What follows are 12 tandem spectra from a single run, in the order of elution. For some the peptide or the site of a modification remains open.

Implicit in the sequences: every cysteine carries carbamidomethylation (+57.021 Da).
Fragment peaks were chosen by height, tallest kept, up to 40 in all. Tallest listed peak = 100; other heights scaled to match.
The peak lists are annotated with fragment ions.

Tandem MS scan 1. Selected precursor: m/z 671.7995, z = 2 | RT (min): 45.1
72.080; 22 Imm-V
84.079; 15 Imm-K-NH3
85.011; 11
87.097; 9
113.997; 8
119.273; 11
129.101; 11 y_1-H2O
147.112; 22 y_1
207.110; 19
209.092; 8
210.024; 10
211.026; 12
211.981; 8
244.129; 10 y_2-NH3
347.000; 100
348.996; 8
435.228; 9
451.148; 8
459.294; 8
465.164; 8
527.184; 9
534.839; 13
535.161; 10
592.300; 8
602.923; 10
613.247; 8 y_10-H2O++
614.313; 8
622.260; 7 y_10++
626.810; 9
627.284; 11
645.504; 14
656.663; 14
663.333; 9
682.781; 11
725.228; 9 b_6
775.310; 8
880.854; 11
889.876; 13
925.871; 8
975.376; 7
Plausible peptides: {"VDEDEDFPLNK plus a sodium ion in place of a proton (+21.982 Da), site not determined": "40%"}

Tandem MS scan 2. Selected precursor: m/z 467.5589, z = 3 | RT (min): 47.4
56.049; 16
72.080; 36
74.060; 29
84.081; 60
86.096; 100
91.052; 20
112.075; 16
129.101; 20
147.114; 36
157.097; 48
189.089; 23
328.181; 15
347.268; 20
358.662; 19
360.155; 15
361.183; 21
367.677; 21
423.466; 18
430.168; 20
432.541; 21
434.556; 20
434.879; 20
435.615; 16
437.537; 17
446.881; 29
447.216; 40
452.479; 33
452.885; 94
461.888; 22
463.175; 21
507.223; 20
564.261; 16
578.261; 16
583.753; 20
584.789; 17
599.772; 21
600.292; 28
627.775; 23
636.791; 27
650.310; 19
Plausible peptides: none found

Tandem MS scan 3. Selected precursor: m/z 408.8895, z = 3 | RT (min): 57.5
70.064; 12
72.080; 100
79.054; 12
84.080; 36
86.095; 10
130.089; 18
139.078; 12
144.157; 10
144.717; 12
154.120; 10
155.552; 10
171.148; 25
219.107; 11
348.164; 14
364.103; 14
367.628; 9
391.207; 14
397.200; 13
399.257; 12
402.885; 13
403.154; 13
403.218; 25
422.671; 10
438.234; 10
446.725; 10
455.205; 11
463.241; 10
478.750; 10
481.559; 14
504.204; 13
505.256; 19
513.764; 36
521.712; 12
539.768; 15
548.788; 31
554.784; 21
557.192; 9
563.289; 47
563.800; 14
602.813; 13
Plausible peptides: no reliable match

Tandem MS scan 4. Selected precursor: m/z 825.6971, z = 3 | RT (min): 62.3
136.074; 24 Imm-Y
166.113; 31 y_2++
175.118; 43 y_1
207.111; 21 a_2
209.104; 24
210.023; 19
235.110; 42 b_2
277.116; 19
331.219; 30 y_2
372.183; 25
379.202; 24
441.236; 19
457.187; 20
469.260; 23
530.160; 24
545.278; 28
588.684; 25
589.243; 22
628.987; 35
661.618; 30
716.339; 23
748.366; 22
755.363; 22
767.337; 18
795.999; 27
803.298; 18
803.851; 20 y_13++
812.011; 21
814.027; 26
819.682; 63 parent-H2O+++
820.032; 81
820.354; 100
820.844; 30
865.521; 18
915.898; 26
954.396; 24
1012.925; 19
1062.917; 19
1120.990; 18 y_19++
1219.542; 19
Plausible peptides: {"AYSEEFAADVEHFHTSVADRR plus a potassium ion in place of a proton (+37.956 Da), site not determined": "40%"}

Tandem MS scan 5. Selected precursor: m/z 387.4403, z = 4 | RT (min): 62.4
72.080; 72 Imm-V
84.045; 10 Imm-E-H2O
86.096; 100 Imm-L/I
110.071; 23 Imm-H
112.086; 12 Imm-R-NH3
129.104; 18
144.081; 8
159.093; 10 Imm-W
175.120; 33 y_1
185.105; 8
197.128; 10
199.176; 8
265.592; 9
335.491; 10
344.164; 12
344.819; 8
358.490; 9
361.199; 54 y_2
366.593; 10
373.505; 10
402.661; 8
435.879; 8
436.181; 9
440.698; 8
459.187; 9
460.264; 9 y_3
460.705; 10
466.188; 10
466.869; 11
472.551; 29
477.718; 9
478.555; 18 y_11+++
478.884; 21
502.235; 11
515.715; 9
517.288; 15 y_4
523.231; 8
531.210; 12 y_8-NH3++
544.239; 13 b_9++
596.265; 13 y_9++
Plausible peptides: {"LEILEQEHGVWR with a calcium ion in place of two protons (+37.947 Da) (unlocalised)": "90%"}

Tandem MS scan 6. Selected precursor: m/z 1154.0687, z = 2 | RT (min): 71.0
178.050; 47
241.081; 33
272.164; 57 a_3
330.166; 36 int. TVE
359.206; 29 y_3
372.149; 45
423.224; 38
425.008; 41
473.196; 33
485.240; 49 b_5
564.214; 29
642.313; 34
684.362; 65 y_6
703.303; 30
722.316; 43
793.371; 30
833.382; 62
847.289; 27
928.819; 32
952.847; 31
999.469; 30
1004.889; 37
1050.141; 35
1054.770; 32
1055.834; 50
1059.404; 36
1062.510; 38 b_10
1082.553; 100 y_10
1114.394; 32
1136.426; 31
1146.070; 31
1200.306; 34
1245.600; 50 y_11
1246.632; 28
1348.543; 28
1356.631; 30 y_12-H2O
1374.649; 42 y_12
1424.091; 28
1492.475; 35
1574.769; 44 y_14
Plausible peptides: {"ALDGQTFTVEYPETAPEVSPR": "90%"}

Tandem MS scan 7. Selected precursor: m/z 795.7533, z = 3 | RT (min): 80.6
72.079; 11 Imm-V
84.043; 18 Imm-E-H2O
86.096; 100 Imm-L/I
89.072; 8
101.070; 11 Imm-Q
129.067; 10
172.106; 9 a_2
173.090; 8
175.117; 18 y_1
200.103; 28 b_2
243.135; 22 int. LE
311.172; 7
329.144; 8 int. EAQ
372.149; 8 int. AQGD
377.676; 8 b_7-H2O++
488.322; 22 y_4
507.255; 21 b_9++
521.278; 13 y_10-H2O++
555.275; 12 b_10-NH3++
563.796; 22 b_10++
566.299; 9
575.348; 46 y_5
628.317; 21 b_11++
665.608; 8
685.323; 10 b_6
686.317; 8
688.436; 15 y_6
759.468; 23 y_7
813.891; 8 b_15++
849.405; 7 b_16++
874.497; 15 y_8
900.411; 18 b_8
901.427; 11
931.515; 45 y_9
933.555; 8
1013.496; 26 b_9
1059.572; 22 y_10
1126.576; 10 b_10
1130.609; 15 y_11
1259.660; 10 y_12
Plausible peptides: {"AQGEK(carb)QSQILEAQGDAISTVLR": "40%", "(carb)-AQGEKQSQILEAQGDAISTVLR": "15%"}
These differ only in where the modification sits.

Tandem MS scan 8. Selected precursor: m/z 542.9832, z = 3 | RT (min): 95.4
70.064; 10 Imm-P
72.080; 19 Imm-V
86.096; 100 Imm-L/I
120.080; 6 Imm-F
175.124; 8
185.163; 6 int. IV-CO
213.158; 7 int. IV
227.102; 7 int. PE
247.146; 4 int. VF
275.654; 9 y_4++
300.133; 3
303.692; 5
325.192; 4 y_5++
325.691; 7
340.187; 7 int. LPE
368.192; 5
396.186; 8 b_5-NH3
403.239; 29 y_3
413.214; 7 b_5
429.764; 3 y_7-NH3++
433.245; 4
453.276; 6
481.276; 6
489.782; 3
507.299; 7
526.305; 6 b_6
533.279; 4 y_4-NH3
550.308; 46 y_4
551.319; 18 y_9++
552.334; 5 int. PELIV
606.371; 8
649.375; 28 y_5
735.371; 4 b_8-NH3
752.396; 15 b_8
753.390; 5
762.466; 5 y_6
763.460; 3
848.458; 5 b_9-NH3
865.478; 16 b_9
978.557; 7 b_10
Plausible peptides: {"LGGNALPELIVFGK(carb)R": "90%"}

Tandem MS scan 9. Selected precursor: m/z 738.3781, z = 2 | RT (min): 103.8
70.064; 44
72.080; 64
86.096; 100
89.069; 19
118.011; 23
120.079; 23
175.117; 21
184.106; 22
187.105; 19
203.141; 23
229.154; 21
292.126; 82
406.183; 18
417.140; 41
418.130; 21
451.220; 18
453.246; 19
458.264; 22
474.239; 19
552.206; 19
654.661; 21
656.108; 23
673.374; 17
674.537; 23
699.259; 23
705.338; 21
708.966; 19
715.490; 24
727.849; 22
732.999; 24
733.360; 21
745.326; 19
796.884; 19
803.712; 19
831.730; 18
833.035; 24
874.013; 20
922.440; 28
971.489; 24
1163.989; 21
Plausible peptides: not identified

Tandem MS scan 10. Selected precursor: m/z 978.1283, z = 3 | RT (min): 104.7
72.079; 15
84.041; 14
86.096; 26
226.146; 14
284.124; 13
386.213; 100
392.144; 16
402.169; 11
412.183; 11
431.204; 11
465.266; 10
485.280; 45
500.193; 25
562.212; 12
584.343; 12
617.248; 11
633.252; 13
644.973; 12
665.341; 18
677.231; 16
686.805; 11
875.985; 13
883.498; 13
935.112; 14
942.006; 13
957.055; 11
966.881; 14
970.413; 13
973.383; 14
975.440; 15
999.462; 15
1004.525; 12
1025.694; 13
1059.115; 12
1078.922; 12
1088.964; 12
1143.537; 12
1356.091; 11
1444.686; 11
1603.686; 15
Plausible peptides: no reliable match

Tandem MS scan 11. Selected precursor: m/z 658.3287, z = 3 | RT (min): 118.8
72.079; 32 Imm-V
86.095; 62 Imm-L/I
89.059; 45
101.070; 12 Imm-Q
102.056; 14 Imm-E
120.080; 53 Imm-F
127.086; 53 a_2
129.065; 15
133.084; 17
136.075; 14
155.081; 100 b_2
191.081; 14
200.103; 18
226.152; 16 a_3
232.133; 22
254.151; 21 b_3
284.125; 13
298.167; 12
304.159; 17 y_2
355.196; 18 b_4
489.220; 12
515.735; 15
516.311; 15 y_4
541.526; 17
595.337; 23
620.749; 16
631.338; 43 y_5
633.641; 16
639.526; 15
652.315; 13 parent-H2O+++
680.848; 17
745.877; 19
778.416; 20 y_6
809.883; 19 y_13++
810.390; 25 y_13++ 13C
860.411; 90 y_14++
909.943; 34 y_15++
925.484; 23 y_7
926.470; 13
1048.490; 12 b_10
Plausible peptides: {"GPVTEELQTAFFDLVER + a sodium ion in place of a proton (+21.982 Da) (site open)": "90%"}

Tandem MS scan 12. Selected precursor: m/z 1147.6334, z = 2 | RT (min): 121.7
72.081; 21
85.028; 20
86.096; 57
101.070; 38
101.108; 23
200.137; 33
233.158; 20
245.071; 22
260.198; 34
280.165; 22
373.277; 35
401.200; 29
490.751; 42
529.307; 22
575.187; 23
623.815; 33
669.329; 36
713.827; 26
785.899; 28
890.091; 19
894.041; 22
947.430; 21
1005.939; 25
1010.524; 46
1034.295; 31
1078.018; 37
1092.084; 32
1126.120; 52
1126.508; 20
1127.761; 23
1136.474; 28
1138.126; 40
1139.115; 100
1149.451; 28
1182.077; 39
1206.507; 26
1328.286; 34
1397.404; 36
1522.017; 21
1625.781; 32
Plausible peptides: unknown

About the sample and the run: Sample organism: Haloferax mediterranei ATCC 33500. Recorded for this sample: strain: R-4 (ATCC 33500); material: membrane fraction (detergent micelles); genotype: wild type; treatment: anaerobic with 50 mM nitrate (denitrifying); time: 6 days anaerobic incubation; medium: 20% salt water with 0.5% yeast extract; extract: Triton X-100 solubilised membrane proteins; method: reversed-phase peptide LC, positive ESI QTOF, Auto MS/MS. Protein cleavage by trypsin. The data were collected using CID fragmentation.